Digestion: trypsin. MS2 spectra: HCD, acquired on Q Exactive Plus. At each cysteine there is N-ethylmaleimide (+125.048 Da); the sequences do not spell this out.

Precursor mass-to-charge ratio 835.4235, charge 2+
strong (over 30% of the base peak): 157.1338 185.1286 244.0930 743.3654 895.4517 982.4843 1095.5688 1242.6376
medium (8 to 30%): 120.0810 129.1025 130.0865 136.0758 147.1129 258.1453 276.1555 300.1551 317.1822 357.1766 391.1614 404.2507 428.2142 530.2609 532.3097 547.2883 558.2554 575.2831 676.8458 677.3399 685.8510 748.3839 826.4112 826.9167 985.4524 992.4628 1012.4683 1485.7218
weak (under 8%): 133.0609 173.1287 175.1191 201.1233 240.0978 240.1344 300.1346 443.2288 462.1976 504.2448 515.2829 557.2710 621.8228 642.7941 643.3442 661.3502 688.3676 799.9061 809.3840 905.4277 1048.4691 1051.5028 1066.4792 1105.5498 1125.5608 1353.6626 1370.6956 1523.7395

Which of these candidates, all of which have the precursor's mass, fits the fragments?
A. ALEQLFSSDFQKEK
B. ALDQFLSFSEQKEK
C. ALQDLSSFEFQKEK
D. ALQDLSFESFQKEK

Option B: ALDQFLSFSEQKEK. Per candidate, the matched b and y ions number 9 for A, 22 for B, 12 for C and 13 for D.

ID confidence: 0.99
Labelled peaks:
- y8, 982.4843
- y9, 1095.5688
- y10, 1242.6376
- a2, 157.1338
- b2, 185.1286
- internal DQ, 244.0930
- y7, 895.4517
- y12 2+, 743.3654
- y6, 748.3839
- b5, 575.2831
- y1-H2O, 129.1025
- b3, 300.1551
- y11-NH3 2+, 677.3399
- b4, 428.2142
- y1, 147.1129
- internal DQF, 391.1614
- y11 2+, 685.8510
- parent-NH3 2+, 826.9167
- y12, 1485.7218
- y2, 276.1555
- y3, 404.2507
- y4, 532.3097
- a5, 547.2883
- imm(F), 120.0810
- y2-H2O, 258.1453
- b5-NH3, 558.2554
- y11-H2O 2+, 676.8458
- y1-NH3, 130.0865
- internal LDQ, 357.1766
- b6, 688.3676
- y10 2+, 621.8228
- internal LS-CO, 173.1287
- y13 2+, 799.9061
- y11, 1370.6956
- internal LS, 201.1233
- internal LDQF, 504.2448
- y5-H2O, 643.3442
- y5, 661.3502
- y11-NH3, 1353.6626
- b5-H2O, 557.2710
- y4-NH3, 515.2829
- b13, 1523.7395